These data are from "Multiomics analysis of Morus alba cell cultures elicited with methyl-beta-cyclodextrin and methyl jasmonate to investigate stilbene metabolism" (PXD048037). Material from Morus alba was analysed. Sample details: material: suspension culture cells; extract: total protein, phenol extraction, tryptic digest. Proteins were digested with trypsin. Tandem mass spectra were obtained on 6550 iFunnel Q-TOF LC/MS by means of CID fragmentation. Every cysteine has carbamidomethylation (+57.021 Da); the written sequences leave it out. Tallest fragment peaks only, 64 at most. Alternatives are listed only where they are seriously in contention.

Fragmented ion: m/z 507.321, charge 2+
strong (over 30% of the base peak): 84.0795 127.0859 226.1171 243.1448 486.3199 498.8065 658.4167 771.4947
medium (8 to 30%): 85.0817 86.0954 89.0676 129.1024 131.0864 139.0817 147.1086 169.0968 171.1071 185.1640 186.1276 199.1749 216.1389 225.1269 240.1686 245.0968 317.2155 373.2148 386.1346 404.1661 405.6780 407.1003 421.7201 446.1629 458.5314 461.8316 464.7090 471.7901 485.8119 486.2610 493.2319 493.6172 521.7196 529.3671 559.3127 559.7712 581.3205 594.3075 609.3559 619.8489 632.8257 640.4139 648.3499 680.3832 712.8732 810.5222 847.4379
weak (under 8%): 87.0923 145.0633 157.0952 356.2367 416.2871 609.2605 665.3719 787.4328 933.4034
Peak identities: 84.0795 = imm K-NH3, 86.0954 = imm L/I, 129.1024 = y1-H2O, 226.1171 = b2-NH3, 243.1448 = b2, 317.2155 = y3, 416.2871 = y4, 498.8065 = p-NH3++, 529.3671 = y5, 581.3205 = b5-NH3, 640.4139 = y6-H2O, 658.4167 = y6, 771.4947 = y7, 810.5222 = b7
Leading candidate: AK(+43.01)IEIVLGK
Match confidence: 90%
Other candidates: n/a
Mods: carbamylation on K2
Formula: C46H84N12O13
Theoretical neutral mass: 1012.6281 Da
Bond coverage: 6 of 8
Order taken from the database: A1-K2, G8-K9